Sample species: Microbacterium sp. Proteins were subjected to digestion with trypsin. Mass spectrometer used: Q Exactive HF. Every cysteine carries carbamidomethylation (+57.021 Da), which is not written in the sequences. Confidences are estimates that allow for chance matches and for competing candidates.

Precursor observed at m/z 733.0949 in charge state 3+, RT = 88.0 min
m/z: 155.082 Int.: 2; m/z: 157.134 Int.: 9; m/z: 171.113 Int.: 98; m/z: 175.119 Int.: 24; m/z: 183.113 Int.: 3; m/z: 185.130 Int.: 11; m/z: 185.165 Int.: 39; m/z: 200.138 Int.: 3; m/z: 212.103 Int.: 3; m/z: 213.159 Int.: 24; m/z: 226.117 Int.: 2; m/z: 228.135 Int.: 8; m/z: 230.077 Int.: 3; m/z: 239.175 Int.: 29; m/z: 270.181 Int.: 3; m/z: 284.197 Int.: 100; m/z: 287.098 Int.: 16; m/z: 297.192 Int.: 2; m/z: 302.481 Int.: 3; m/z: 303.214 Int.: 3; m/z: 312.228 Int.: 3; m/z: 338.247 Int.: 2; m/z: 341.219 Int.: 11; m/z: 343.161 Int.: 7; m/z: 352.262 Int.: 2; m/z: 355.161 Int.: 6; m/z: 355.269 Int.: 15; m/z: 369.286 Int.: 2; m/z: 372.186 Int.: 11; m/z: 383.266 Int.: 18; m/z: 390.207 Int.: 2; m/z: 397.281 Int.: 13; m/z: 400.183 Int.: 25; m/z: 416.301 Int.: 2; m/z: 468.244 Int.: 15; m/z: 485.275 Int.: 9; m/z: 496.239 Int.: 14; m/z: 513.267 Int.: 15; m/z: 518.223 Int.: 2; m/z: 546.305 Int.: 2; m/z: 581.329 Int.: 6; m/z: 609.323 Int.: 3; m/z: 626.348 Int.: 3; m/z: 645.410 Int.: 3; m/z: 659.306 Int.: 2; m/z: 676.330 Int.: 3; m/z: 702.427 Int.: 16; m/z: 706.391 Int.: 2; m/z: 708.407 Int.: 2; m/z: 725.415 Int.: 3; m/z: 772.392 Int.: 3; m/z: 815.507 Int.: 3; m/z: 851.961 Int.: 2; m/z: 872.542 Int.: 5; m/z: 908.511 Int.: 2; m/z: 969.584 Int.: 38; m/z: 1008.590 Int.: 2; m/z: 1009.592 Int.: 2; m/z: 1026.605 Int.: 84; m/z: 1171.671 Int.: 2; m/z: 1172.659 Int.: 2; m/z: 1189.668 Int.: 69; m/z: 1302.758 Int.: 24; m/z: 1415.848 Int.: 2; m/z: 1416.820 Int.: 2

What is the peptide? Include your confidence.
VALVLGDNLLYGPGLGTQLKR
P(correct): 99%

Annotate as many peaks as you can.
175.119 (y1), 303.214 (y2), 416.301 (y3), 645.410 (y5), 702.427 (y6), 815.507 (y7), 969.584 (y9), 1026.605 (y10), 1189.668 (y11), 1302.758 (y12), 1415.848 (y13), 171.113 (b2), 284.197 (b3), 383.266 (b4), 1171.671 (b11), 200.138 (y3-NH3²⁺), 355.269 (a4), 155.082 (internal GP), 157.134 (internal AL-CO), 185.130 (internal AL), 185.165 (internal LV-CO), 212.103 (internal GPG), 213.159 (internal LV), 228.135 (internal NL), 230.077 (internal DN), 270.181 (internal VLG), 287.098 (internal GDN), 341.219 (internal NLL), 343.161 (internal DNL), 397.281 (internal ALVL), 400.183 (internal LGDN)

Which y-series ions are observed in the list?
y1, y2, y3, y5, y6, y7, y9, y10, y11, y12 and y13.

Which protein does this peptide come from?
Glucose-1-phosphate thymidylyltransferase (NS220_11995, A0A147EVI4, Microbacterium testaceum), residues 102 to 122; number of other genes with the same peptide: 1.

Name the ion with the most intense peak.
m/z 284.197 = b3; the first 3 residues (VAL), charge 1+.

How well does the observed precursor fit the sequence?
We calculate m/z 733.0950, so the error is -0.1 ppm.